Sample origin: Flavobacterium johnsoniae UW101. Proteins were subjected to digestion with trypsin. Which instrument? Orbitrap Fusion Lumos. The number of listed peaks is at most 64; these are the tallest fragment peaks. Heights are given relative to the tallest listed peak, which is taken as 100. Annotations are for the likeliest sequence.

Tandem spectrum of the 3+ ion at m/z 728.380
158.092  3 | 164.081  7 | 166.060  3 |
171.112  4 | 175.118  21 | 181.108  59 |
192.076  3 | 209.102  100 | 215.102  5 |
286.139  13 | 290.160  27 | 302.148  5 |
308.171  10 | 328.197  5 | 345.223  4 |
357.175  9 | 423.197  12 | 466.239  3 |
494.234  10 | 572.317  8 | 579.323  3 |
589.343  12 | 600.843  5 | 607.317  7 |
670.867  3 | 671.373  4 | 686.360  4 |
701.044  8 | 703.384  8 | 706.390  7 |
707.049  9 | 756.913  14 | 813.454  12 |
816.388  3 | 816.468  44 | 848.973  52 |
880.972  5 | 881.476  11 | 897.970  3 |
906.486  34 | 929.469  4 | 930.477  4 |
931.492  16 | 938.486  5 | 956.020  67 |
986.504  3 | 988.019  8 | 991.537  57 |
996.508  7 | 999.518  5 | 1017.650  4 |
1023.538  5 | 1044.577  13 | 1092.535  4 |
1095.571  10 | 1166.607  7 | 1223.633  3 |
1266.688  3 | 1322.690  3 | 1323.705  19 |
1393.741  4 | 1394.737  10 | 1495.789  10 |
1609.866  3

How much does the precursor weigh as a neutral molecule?
First m/z − 1.00728, then × 3: 2182.118 Da.

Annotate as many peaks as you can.
158.092  y1-NH3+
171.112  AV internal
175.118  y1+
181.108  a2+
209.102  b2+
215.102  VD internal
286.139  AVD internal
290.160  b3-H2O+
302.148  PFG internal
308.171  b3+
328.197  y3-NH3+
345.223  y3+
357.175  AVDA internal
423.197  b4+
466.239  a5+
494.234  b5+
572.317  y5-NH3+
579.323  a6+
589.343  y5+
600.843  y10++
607.317  b6+
686.360  y6-NH3+
703.384  y6+
707.049  precursor-CH4SO+++
816.468  y7+
848.973  y16-CH4SO++
880.972  y16++
906.486  y17-CH4SO++
931.492  y8+
938.486  y17++
956.020  y18-CH4SO++
988.019  y18++
991.537  y19-CH4SO++
996.508  b19-NH3++
1023.538  y19++
1044.577  y9+

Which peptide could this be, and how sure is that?
1) HAVDAITAGM[Oxidation]RIDLNPFGIR: confident